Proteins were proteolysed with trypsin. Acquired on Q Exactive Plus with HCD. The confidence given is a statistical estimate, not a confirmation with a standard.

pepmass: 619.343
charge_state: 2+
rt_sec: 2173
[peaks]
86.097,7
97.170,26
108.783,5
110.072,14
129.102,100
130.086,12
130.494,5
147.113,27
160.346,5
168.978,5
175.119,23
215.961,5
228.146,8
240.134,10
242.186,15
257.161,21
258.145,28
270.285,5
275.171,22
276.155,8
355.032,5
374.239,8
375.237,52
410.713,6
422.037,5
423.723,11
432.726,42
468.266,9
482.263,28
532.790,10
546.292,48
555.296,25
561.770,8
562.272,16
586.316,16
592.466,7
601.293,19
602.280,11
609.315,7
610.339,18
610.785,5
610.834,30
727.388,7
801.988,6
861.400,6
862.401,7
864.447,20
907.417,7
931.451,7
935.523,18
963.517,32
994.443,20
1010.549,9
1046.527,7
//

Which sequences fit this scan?
RAPFGPTHVQK (very high)

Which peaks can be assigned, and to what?
110.072 immonium H
129.102 y1-H2O
130.086 y1-NH3
147.113 y1
228.146 b2
257.161 y2-H2O
258.145 y2-NH3
275.171 y2
374.239 y3
423.723 b8-H2O++
432.726 b8++
482.263 b9++
546.292 b10++
609.315 b6-NH3
610.339 prec-H2O++
610.834 prec-NH3++
727.388 b7
864.447 b8
935.523 a9
963.517 b9
1010.549 y9

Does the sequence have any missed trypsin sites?
1, located after R1.

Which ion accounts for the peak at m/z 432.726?
The peak at m/z 432.726 is assigned to b8++, which represents the first 8 residues (RAPFGPTH), charge 2+.

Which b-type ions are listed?
b2, b7, b8, b9 and b10.